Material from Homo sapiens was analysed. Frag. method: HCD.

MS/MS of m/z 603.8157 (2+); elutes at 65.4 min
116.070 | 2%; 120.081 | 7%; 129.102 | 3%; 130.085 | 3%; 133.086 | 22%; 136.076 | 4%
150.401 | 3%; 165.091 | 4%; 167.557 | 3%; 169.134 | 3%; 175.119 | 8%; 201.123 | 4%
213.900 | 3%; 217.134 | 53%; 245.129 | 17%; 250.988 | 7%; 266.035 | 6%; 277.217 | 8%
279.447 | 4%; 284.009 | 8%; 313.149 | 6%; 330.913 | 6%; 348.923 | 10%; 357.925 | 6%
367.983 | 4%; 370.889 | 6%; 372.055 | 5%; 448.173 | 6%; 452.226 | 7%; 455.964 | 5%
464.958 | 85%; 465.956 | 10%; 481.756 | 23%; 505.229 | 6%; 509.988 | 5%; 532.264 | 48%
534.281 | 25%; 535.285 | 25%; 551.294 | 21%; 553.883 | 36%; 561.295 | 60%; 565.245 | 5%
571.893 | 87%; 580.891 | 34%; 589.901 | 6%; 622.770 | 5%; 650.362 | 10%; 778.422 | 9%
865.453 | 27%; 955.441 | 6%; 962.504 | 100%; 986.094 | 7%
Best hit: PFPSQVVYNR (99%)
Modifications: none
Formula: C56H83N15O15
Intensity explained: 33%
Backbone bonds with an ion: 7 of 9
Source protein: Uronyl 2-sulfotransferase (UST, Q9Y2C2)
Location: 100-109
Species: Homo sapiens
Observed mass: 1205.617 Da
Order not fixed by the main ion series: P1-F2, Y8-N9
Explained peaks:
mz,ion
962.504,y8
217.134,a2
865.453,y7
481.756,y8++
551.294,y4
245.129,b2
650.362,y5
778.422,y6
175.119,y1
120.081,Imm-F
452.226,y3
313.149,int. PSQ
136.076,Imm-Y